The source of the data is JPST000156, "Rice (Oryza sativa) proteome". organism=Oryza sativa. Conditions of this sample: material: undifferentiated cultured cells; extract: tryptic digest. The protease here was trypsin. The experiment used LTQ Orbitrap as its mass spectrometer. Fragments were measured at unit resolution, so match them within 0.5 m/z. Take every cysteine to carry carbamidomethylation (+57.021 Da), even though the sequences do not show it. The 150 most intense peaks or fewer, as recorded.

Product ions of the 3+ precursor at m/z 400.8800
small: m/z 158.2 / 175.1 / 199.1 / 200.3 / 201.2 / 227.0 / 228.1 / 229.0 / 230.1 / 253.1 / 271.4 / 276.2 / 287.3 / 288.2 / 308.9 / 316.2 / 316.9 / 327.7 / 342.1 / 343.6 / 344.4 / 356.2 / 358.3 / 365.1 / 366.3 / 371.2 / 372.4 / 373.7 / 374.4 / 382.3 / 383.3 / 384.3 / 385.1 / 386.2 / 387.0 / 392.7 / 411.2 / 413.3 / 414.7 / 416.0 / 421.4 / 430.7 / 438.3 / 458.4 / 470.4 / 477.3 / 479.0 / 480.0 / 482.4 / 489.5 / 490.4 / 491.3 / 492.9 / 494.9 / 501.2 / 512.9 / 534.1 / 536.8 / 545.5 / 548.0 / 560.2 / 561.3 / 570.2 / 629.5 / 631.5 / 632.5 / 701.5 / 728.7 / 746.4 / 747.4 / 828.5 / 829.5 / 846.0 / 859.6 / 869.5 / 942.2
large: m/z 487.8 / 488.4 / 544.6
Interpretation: LIDLDAFHEK
Match probability: 99%
Mods: none | Calculated mass: 1199.6186 Da | Intensity explained: 55% | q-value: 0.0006
Identified fragments: y8++ 487.8, y9++ 544.6, a2+ 199.1, b2+ 227.0, y6+ 746.4, y5++ 316.2, y7++ 430.7, y6++ 373.7, y6+ M+1 747.4, y5+ 631.5, y5+ M+1 632.5